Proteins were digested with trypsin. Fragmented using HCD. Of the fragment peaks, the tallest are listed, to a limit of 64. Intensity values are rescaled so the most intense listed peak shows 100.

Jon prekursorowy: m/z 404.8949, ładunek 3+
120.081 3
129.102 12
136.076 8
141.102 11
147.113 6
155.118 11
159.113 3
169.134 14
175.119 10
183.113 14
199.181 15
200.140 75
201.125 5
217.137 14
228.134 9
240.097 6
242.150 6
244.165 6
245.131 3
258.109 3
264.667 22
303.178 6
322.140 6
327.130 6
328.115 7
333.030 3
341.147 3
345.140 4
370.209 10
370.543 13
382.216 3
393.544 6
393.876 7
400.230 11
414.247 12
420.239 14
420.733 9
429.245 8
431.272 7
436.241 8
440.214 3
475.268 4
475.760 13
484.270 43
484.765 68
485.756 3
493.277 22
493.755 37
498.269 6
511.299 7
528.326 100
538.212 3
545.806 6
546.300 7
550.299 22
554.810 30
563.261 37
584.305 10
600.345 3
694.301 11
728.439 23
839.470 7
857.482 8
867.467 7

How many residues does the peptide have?
10 residues in total.

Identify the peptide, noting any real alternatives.
NIQESLPQRK (99%)

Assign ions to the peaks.
129.102 is y1-H2O; 147.113 is y1; 183.113 is internal-SL-H2O; 200.140 is a2; 201.125 is internal-SL; 228.134 is b2; 240.097 is internal-QE-H2O; 242.150 is internal-IQ; 258.109 is internal-QE; 264.667 is y4++; 327.130 is internal-QES-H2O; 345.140 is internal-QES; 414.247 is y3-NH3; 420.239 is y7-H2O++; 420.733 is y7-NH3++; 429.245 is y7++; 431.272 is y3; 484.270 is y8-H2O++; 484.765 is y8-NH3++; 493.277 is y8++; 511.299 is y4-NH3; 528.326 is y4; 728.439 is y6; 839.470 is y7-H2O; 857.482 is y7

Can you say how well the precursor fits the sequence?
With a calculated m/z of 404.8947, the error comes to +0.5 ppm.

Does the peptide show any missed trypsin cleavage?
Total missed: 1 (after R9).

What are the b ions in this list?
b2.